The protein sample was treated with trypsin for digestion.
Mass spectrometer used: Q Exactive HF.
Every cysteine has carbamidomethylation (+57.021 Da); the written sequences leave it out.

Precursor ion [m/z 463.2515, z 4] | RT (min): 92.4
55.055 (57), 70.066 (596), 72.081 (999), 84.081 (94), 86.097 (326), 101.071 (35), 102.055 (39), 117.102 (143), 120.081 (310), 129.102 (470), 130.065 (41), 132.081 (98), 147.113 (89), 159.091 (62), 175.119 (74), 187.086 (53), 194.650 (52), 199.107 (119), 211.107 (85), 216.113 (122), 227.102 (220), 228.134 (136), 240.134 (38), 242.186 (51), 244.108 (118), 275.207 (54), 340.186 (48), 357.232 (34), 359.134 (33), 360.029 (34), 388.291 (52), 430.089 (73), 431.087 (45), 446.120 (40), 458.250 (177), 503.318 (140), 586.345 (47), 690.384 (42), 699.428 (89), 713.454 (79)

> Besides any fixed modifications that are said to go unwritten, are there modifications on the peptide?
No, none to report.

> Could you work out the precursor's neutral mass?
1848.977 Da, obtained as 4 × (m/z − 1.00728).

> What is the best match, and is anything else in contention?
1. VQGWDFEKFPIDLKK (0.99)

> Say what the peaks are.
70.066 → imm(P)
72.081 → imm(V)
84.081 → imm(K-NH3)
86.097 → imm(L/I)
101.071 → imm(Q)
102.055 → imm(E)
120.081 → imm(F)
129.102 → y1-H2O
147.113 → y1
159.091 → imm(W)
194.650 → y3^2
211.107 → b2-NH3
216.113 → GW-CO internal
228.134 → b2
242.186 → LK internal
244.108 → GW internal
275.207 → y2
357.232 → y6^2
359.134 → GWD internal
388.291 → y3
503.318 → y4
690.384 → y11^2
713.454 → y6

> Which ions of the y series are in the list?
y1, y2, y3, y4, y6 and y11.

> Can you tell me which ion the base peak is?
At m/z 72.081 the ion is imm(V), which denotes the immonium ion of valine.